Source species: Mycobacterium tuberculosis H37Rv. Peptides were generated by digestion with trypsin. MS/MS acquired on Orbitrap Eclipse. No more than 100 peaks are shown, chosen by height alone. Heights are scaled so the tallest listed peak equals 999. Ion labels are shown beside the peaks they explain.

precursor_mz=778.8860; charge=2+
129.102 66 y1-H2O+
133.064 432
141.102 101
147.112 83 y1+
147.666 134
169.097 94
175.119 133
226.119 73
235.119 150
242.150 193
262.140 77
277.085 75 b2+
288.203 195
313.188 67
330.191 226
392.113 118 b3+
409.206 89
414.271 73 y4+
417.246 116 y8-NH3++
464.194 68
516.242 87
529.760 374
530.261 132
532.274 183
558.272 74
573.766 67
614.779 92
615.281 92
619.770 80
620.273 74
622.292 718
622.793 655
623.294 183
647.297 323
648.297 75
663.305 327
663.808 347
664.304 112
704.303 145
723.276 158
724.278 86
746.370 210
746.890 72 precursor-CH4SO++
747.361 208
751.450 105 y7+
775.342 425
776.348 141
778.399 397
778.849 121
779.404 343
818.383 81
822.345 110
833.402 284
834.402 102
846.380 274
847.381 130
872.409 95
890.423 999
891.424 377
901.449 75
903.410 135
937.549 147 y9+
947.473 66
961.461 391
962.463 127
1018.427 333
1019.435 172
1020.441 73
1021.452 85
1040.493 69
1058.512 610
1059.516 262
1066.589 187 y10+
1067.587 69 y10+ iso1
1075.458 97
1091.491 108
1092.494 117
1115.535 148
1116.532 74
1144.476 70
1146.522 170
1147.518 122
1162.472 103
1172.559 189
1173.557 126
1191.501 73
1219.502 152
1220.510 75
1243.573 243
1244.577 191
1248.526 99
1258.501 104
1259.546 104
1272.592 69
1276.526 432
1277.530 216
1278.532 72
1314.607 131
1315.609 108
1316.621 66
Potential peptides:
1) M[Oxidation]EDVESVSLHGPLK, probability 0.90
2) IQAPPNLVSGDEC[Carbamidomethyl]R at M+1, probability 0.05
Another sequence also explains some of the peaks.
Modified residues: oxidation on M1
Elemental formula: C66H109N17O24S
Theoretical neutral mass: 1555.7552 Da
Precursor error: +1.4 ppm
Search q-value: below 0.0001
From protein: Thioredoxin reductase (trxB, P9WHH1)
Taxon: Mycobacterium tuberculosis
Residues whose order the peaks leave open: M1-E2, S6-V7, S8-H10, G11-L13
Probable second peptide in the scan: RTEEMGAAGDGSGGPAGSVDDEIR (3+), giving y1+ at 175.119, y2+ at 288.203, b4+ at 516.242, y4+ at 532.274, y5+ at 647.297, b6+ at 704.303, y6+ at 746.370, b7+ at 775.342, y7+ at 833.402, b8+ at 846.380, y8+ at 890.423, y9+ at 961.461, b10+ at 1018.427, y10+ at 1058.512, y11+ at 1115.535, y12+ at 1172.559, b13+ at 1219.502, b14+ at 1276.526